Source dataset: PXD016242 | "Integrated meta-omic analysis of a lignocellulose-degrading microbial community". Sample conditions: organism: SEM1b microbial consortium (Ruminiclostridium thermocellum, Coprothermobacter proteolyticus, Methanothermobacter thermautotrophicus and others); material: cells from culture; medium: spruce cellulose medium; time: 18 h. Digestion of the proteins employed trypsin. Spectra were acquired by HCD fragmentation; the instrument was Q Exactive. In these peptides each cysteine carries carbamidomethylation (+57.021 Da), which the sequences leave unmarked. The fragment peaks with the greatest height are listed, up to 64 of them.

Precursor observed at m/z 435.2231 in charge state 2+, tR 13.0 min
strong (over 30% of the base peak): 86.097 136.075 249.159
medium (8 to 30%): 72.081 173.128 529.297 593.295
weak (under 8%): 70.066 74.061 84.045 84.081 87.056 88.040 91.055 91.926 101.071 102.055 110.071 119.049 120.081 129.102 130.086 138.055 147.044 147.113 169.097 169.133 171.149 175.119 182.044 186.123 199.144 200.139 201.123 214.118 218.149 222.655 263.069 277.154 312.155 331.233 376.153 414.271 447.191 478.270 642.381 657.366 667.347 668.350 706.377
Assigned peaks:
ion	m/z
y1	147.113
y2	218.149
y3	331.233
y4	478.270
y5	593.295
y6	706.377
b2	277.154
y1-H2O	129.102
y1-NH3	130.086
y2-H2O	200.139
y2-NH3	201.123
y4-CH4SO	414.271
y5-CH4SO	529.297
y6-CH4SO	642.381
a2	249.159
internal DM[Oxidation]	263.069
internal IDM[Oxidation]	376.153
internal DM[Oxidation]LA	447.191
imm. K-NH3	84.081
imm. L/I	86.097
imm. D	88.040
imm. Y	136.075
Candidates:
* YIDM[Oxidation]LAK - 0.90
Modifications: oxidation on M4
Elemental formula: C39H64N8O12S
Mass error: -5.5 ppm
Matched intensity: 76%
Bonds covered: 6 of 6